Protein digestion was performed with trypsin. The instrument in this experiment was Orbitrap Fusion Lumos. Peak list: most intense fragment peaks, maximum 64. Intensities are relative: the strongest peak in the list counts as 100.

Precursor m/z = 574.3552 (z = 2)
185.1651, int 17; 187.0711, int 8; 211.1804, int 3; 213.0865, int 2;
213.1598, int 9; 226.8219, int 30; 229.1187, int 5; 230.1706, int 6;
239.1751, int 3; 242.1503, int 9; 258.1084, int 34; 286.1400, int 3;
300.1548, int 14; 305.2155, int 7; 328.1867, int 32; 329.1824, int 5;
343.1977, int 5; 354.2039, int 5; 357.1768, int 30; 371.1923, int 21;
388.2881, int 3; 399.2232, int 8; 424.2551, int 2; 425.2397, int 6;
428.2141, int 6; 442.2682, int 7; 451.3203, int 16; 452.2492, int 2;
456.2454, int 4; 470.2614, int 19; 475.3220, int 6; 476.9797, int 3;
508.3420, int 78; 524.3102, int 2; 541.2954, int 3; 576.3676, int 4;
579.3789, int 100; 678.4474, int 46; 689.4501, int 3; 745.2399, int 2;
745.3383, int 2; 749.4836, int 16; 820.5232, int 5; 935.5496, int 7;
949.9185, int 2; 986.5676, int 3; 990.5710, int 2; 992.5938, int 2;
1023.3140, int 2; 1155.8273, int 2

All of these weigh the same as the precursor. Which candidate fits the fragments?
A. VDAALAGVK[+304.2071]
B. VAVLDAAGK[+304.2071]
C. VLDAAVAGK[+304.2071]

Pick C, VLDAAVAGK[+304.2071].

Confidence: high
Annotation: 451.3203 y1 +K[+304.2071], 508.3420 y2 +G, 579.3789 y3 +A, 678.4474 y4 +V, 749.4836 y5 +A, 820.5232 y6 +A, 935.5496 y7 +D, 213.1598 b2 +VL, 328.1867 b3 +D, 399.2232 b4 +A, 470.2614 b5 +A, 452.2492 b5-H2O, 185.1651 a2, 442.2682 a5, 187.0711 internal DA, 229.1187 internal LD, 242.1503 internal AAV, 258.1084 internal DAA, 300.1548 internal LDA, 357.1768 internal DAAV, 371.1923 internal LDAA, 305.2155 whole tag